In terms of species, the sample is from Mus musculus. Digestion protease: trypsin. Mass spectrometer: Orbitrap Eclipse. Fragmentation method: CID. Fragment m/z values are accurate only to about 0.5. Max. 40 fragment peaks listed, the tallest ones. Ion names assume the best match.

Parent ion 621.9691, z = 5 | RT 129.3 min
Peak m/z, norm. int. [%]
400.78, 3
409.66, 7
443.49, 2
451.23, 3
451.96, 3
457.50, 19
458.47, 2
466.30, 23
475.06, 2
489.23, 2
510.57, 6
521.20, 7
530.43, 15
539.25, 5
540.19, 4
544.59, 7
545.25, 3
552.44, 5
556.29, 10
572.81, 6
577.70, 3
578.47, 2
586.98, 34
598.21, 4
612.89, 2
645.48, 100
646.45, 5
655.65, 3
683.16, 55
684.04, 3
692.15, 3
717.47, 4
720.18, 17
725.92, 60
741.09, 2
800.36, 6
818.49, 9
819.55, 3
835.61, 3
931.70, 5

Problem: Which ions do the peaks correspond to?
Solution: y_1 = 451.23 | y_2 = 552.44 | y_15+++ = 645.48 | y_16+++ = 683.16 | y_17+++ = 725.92 | b_2 = 489.23 | b_4 = 717.47 | b_5 = 818.49 | b_6 = 931.70 | b_6++ = 466.30 | b_7++ = 530.43 | b_8++ = 586.98 | y_17-H2O+++ or y_17-NH3+++ = 720.18 | b_5 isotope = 819.55

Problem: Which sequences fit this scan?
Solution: (+304.21)-ALLDTLQLGPDALTVHLIHEVTK(+304.21)
Probability correct: 99%

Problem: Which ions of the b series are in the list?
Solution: b2, b4, b5, b6, b7 and b8.

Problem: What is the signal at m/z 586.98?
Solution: m/z 586.98 is identified as b_8++, representing the first 8 residues (ALLDTLQL), charge 2+.

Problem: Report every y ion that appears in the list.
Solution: y1, y2, y15, y16 and y17.